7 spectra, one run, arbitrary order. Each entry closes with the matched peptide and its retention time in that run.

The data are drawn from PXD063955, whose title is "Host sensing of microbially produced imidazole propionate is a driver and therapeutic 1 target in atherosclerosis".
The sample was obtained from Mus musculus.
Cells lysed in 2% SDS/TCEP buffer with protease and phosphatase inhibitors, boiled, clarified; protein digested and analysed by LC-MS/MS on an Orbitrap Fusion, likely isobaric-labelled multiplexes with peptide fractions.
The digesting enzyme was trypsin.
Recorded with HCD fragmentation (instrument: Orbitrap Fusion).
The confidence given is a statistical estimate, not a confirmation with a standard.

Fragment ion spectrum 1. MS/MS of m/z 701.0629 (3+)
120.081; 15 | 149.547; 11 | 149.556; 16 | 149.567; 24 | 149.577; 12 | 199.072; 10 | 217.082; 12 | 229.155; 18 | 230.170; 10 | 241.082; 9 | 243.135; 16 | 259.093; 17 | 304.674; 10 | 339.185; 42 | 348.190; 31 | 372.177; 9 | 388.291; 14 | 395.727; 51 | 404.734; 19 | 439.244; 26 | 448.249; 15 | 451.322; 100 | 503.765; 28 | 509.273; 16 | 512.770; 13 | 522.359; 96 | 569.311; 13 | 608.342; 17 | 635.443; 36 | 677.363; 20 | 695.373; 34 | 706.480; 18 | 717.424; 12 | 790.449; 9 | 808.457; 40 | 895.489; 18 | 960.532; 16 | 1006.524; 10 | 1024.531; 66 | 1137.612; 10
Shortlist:
- [+304.2071]-GM[+15.9949]VSLSEIEEALAK[+304.2071], probability 99%
Fragment matches: {"199.07": "SE-H2O internal", "217.08": "SE internal", "241.08": "EE-H2O internal", "243.14": "EI internal", "259.09": "EE internal", "372.18": "EIE internal", "451.32": "y1", "509.27": "b2", "522.36": "y2", "608.34": "b3", "635.44": "y3", "677.36": "b4-H2O", "695.37": "b4", "706.48": "y4", "790.45": "b5-H2O", "808.46": "b5", "895.49": "b6", "960.53": "b7-CH4SO", "1006.52": "b7-H2O", "1024.53": "b7", "1137.61": "b8"}
RT: 269.1 min

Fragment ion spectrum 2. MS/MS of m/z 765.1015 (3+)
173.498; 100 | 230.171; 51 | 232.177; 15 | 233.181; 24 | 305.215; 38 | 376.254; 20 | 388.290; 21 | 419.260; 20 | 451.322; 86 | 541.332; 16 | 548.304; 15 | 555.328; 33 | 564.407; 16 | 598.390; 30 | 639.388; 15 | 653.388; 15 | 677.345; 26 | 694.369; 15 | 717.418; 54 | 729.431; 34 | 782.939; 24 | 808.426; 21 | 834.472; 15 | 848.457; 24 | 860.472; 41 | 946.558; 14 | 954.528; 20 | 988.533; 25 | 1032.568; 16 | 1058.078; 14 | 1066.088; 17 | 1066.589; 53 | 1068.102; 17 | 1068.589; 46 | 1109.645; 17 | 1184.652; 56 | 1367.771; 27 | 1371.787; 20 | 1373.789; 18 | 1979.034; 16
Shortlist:
- [+304.2071]-NEEK[+304.2071]PVQMMFK[+304.2071], probability 99%
Fragment matches: {"305.22": "tag ion", "419.26": "b1", "451.32": "y1", "548.30": "b2", "555.33": "b4 2+", "598.39": "y2", "653.39": "b6 2+", "677.35": "b3", "717.42": "b7 2+", "729.43": "y3", "782.94": "b8 2+", "848.46": "b9 2+", "860.47": "y4", "988.53": "y5", "1109.65": "b4", "1184.65": "y7"}
RT: 132.2 min

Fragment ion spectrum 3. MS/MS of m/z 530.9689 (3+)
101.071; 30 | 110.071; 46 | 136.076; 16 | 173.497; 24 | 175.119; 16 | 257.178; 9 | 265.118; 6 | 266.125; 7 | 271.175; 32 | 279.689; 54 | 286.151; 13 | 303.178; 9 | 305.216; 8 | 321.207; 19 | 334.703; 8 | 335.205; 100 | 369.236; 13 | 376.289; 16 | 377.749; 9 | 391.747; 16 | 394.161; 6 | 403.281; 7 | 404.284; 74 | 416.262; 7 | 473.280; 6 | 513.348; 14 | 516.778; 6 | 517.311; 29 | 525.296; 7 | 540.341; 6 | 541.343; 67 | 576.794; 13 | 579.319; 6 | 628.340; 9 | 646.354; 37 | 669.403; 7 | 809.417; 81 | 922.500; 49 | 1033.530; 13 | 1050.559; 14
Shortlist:
- [+304.2071]-VHQLYETIQR, probability 99%
Fragment matches: {"101.07": "Imm-Q", "110.07": "Imm-H", "136.08": "Imm-Y", "175.12": "y1", "266.13": "HQ internal", "271.18": "b2 2+", "286.15": "y2-NH3", "303.18": "y2", "305.22": "tag ion", "335.21": "b3 2+", "376.29": "a1", "391.75": "b4 2+", "394.16": "YET internal", "404.28": "b1", "416.26": "y3", "473.28": "b5 2+", "513.35": "a2", "516.78": "y8-H2O 2+", "517.31": "y4", "525.30": "prec-NH3 3+", "541.34": "b2", "579.32": "b7-H2O 2+", "628.34": "y5-H2O", "646.35": "y5", "669.40": "b3", "809.42": "y6", "922.50": "y7", "1033.53": "y8-NH3", "1050.56": "y8"}
RT: 69.3 min

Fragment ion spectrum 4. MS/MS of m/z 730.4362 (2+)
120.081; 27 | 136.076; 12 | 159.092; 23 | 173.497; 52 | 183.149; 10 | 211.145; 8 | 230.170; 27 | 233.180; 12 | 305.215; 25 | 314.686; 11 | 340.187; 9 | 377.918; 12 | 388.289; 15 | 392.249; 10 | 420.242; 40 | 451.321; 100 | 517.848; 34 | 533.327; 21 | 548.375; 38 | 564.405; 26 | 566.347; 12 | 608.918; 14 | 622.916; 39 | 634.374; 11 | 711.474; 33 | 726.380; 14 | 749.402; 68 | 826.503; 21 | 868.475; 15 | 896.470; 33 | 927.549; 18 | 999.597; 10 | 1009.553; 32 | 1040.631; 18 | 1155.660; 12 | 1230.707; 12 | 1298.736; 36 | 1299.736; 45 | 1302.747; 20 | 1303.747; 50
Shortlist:
- [+304.2071]-DLTDFLK[+304.2071], probability 99%
Fragment matches: {"120.08": "Imm-F", "305.22": "tag ion", "392.25": "a1", "420.24": "b1", "451.32": "y1", "533.33": "b2", "564.41": "y2", "634.37": "b3", "711.47": "y3", "749.40": "b4", "826.50": "y4", "868.48": "a5", "896.47": "b5", "927.55": "y5", "1009.55": "b6", "1040.63": "y6"}
RT: 215.8 min

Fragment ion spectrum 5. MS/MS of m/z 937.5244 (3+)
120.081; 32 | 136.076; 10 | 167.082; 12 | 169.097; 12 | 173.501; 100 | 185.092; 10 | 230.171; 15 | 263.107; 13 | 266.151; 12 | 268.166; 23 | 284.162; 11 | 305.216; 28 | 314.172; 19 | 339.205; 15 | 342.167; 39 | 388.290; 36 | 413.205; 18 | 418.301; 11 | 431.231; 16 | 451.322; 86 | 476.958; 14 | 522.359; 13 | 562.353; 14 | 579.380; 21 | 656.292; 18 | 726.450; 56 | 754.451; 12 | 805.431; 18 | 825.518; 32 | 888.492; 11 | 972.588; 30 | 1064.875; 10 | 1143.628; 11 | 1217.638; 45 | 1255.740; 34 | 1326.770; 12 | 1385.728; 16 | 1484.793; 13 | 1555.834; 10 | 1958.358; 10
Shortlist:
- [+42.0106]-ADLANEEK[+304.2071]PAVAPSVFVFQK[+304.2071], probability 99%
Fragment matches: {"120.08": "Imm-F", "167.08": "PS-H2O internal", "169.10": "PA internal", "185.09": "PS internal", "266.15": "PSV-H2O internal", "268.17": "PAV internal", "284.16": "PSV internal", "305.22": "tag ion", "314.17": "a3", "339.21": "PAVA internal", "342.17": "b3", "413.21": "b4", "431.23": "PSVF internal", "451.32": "y1", "562.35": "y2-NH3", "579.38": "y2", "656.29": "b6", "726.45": "y3", "825.52": "y4", "972.59": "y5", "1217.64": "b8", "1255.74": "y8", "1326.77": "y9", "1385.73": "b10", "1484.79": "b11", "1555.83": "b12"}
RT: 273.6 min

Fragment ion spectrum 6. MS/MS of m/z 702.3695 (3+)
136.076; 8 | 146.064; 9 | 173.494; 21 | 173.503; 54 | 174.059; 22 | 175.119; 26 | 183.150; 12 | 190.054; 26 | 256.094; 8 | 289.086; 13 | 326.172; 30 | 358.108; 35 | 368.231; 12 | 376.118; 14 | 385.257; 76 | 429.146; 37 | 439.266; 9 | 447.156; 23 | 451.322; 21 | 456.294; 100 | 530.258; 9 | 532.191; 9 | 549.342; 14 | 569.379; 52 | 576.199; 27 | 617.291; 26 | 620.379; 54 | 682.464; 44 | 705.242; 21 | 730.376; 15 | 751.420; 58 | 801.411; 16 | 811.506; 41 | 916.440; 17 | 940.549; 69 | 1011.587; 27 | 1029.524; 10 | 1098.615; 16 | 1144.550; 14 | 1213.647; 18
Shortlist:
- [+304.2071]-MLAMPLDLDALSPEER, probability 99%
Fragment matches: {"175.12": "y1", "326.17": "PLD internal", "530.26": "y4", "549.34": "b2", "617.29": "y5", "620.38": "b3", "730.38": "y6", "751.42": "b4", "801.41": "y7", "916.44": "y8", "1029.52": "y9", "1144.55": "y10"}
RT: 302.4 min

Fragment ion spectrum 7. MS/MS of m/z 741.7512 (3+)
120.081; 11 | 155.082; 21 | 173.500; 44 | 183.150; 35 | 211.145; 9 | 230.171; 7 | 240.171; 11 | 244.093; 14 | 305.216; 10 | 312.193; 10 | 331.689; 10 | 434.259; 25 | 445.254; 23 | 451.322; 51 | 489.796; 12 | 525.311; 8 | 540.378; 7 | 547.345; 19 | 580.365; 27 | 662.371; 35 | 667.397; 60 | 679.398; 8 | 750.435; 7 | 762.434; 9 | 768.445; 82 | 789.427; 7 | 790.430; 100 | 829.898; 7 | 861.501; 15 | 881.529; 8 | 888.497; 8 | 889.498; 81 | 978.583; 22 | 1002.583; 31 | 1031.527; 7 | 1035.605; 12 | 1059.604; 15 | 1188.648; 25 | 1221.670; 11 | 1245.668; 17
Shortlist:
- [+304.2071]-EIDQVLGEGPITSEK[+304.2071], probability 99%
Fragment matches: {"155.08": "GP internal", "183.15": "PI-CO internal", "211.15": "PI internal", "244.09": "DQ internal", "305.22": "tag ion", "312.19": "PIT internal", "434.26": "b1", "451.32": "y1", "489.80": "y6 2+", "547.35": "b2", "580.37": "y2", "662.37": "b3", "667.40": "y3", "750.44": "y4-H2O", "762.43": "a4", "768.45": "y4", "790.43": "b4", "861.50": "a5", "881.53": "y5", "889.50": "b5", "978.58": "y6", "1002.58": "b6", "1035.61": "y7", "1059.60": "b7", "1188.65": "b8", "1221.67": "y9", "1245.67": "b9"}
RT: 195.3 min